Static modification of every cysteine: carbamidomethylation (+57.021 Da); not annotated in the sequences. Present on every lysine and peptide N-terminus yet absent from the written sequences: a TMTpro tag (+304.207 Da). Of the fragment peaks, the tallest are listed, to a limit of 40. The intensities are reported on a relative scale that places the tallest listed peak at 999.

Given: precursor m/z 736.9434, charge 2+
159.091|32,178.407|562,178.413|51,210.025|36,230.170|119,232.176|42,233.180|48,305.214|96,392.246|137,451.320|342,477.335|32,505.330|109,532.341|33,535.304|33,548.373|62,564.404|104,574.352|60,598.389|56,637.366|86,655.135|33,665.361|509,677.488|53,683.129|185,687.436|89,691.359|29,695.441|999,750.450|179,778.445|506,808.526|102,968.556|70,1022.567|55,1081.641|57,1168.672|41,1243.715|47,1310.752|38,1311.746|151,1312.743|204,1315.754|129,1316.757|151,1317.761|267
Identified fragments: {"cleaved tag": 305.214, "b1": 392.246, "y1": 451.320, "a2": 477.335, "b2": 505.330, "y2": 598.389, "a3": 637.366, "b3": 665.361, "y3": 695.441, "a4": 750.450, "b4": 778.445, "y4": 808.526, "y5": 968.556, "b6": 1022.567, "y6": 1081.641}
Top hit: SLCIPFK (90%)
PTMs: only the fixed ones
Chemical formula: C56[13C]14H115N11[15N]4O16S
Calculated monoisotopic mass: 1471.8718 Da
Precursor error: +0.3 ppm
Explained intensity: 56%
Cleavages seen: 6 of 6
Observed mass: 1471.872 Da
Order taken from the database: none

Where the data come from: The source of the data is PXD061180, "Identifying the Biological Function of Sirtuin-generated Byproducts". The material is from Homo sapiens. The sample: strain: HCT116; material: cell lysate; extract: soluble fraction after 48-58 °C heat gradient; multiplexed treatments: water control, O-acetyl-ADP-ribose, ADP-ribose, nicotinamide, NAD, AMP (1 mM each). Peptides were produced with trypsin as the protease. Mass spectrometer: Orbitrap Fusion Lumos. Fragmentation method: HCD.